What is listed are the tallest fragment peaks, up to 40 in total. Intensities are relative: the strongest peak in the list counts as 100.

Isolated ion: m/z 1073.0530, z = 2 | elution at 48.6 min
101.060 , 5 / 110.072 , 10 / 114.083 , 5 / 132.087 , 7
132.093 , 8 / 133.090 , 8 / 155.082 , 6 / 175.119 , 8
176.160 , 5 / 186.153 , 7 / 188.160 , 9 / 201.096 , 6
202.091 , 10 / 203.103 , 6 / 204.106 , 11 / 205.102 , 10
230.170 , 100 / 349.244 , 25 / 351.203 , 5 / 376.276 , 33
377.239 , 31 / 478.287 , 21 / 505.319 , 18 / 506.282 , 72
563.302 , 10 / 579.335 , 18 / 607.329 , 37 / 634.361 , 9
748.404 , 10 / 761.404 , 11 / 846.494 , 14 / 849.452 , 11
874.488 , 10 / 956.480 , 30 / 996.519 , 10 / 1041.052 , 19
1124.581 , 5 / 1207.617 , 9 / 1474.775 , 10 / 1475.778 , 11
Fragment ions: 376.276: y1 | 505.319: y2 | 634.361: y3 | 748.404: y4 | 849.452: y5 | 996.519: y6 | 1124.581: y7 | 377.239: b1 | 506.282: b2 | 607.329: b3 | 761.404: b5 | 874.488: b6 | 1207.617: y8-CH4SO | 1474.775: y11-CH4SO | 349.244: a1 | 478.287: a2 | 579.335: a3 | 846.494: a6 | 1041.052: prec-CH4SO++ | 155.082: internal-PG | 230.170: intact tag | 1475.778: y11-CH4SO iso1
Candidates, best first:
1. (+229.16)-FETPGIM(+15.99)QFTNEEK(+229.16) (near certain)
Molecular formula: C90[13C]8H151N19[15N]2O30S
Error: +2.3 ppm
Share of listed intensity explained: 75%
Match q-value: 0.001
Species: Mus musculus
Observed mass: 2144.091 Da
Stretches of unproven order: P4-G5

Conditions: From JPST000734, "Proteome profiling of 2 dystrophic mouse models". Sample origin: Mus musculus. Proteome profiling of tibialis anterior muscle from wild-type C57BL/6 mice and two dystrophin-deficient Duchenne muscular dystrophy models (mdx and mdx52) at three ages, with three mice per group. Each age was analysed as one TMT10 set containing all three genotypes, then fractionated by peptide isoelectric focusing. Sample details: strain: C57BL/6 background; material: tibialis anterior muscle; health: mixed: healthy and Duchenne muscular dystrophy models; time: 80 weeks of age; multiplexed genotypes: wild type, mdx, mdx52 (3 mice each); fraction: IEF fraction 36. The digestion used trypsin. Instrument: Q Exactive, HCD.